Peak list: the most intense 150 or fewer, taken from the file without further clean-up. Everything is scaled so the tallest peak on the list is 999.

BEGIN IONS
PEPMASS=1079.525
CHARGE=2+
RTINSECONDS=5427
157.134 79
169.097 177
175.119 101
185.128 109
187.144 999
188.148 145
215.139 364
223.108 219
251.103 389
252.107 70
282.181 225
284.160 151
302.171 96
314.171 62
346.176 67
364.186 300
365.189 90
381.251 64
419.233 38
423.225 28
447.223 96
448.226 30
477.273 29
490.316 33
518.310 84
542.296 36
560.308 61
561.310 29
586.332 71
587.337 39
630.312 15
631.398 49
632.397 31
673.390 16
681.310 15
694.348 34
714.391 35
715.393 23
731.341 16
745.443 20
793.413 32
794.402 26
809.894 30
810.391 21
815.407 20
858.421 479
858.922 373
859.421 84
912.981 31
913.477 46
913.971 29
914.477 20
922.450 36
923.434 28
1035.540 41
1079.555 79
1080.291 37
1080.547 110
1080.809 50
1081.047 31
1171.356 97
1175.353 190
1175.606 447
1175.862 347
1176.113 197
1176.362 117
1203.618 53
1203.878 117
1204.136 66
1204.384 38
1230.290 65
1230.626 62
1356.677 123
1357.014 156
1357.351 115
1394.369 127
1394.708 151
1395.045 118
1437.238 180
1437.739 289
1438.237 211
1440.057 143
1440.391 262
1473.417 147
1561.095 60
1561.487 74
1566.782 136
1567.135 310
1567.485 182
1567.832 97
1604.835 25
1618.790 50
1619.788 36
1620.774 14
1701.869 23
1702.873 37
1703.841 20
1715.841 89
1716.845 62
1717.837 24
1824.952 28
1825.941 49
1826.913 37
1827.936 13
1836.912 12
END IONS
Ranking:
- ALEEPPEEEVLEVEAAFEK | 90%
Modified residues: none
Formula: C96H148N20O36
Backbone bonds with an ion: 9 of 18
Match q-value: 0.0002
Species: Mus musculus
Observed mass: 2157.035 Da
Order taken from the database: A1-L2, P6-V10, E14-A16, F17-K19
Peak annotations: {"157.134": "a2", "185.128": "b2", "314.171": "b3", "423.225": "y3", "694.348": "y6", "793.413": "y7", "809.894": "y14 2+", "810.391": "y14 2+ 13C", "858.421": "y15 2+", "858.922": "y15 2+ 13C", "859.421": "y15 2+ 13C2", "922.450": "y8", "1035.540": "y9", "1618.790": "y14", "1619.788": "y14 13C", "1715.841": "y15", "1716.845": "y15 13C", "1717.837": "y15 13C2"}

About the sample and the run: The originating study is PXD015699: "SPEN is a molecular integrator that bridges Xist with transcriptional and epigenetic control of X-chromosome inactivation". Sample from Mus musculus. Sample details: material: nuclear extract; extract: GFP-trap immunoprecipitate. The digesting enzyme was trypsin. Mass spectrometer Q Exactive HF-X, fragmentation HCD.